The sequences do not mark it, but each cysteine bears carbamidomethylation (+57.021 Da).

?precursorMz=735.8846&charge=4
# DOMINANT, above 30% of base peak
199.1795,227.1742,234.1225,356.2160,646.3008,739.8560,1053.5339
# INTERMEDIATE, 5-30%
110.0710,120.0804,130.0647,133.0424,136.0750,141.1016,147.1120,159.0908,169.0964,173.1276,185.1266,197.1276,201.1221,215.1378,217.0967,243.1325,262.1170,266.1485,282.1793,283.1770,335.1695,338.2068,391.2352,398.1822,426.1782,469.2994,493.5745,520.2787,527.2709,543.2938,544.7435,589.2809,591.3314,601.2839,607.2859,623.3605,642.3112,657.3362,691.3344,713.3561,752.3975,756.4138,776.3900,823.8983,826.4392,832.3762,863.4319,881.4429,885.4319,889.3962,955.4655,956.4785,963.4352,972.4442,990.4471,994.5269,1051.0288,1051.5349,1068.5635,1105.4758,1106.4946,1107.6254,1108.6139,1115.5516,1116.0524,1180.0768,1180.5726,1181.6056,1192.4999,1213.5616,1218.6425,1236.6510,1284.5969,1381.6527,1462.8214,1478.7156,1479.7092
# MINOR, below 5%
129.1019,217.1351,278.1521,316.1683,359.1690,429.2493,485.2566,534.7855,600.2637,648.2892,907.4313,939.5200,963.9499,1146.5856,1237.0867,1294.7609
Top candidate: LLELLEEGQRLPAPPACPAEVHELMK
Posterior probability: 99%
PTMs: only the fixed ones; Calculated monoisotopic mass: 2939.5249 Da; Mass error: -5.3 ppm; Bonds covered: 19 of 25; Measured neutral mass: 2939.509 Da; Residues whose order the peaks leave open: G8-R10, P12-A13, A19-V21
What each peak is: {"147.11": "y1 +K", "278.15": "y2 +M", "391.24": "y3 +L", "520.28": "y4 +E", "657.34": "y5 +H", "956.48": "y8 +AEV", "1053.53": "y9 +P", "527.27": "y9++", "1213.56": "y10 +C", "607.29": "y10++", "1284.60": "y11 +A", "1381.65": "y12 +P", "691.33": "y12++", "1478.72": "y13 +P", "739.86": "y13++", "493.57": "y13+++", "823.90": "y15++ +PA", "1051.03": "y19++", "1115.55": "y20++ +E", "1180.08": "y21++ +E", "227.17": "b2 +LL", "356.22": "b3 +E", "469.30": "b4 +L", "591.33": "b10++", "1462.82": "b13 +LPA", "129.10": "y1-H2O", "338.21": "b3-H2O", "199.18": "a2", "141.10": "int. PA-CO", "169.10": "int. PA", "215.14": "int. LE-CO", "243.13": "int. LE", "266.15": "int. PAP", "282.18": "int. LPA", "426.18": "int. PPAC", "485.26": "int. ELLE", "110.07": "immonium H", "133.04": "immonium C(cam)", "1051.53": "y19++ M+1", "1116.05": "y20++ M+1", "1180.57": "y21++ M+1", "1479.71": "y13 M+1"}

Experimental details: The sample was obtained from Homo sapiens. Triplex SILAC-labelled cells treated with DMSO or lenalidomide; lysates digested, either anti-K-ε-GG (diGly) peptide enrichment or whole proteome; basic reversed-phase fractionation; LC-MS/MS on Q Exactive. Peptides were produced with trypsin as the protease. MS2 fragmentation method: HCD.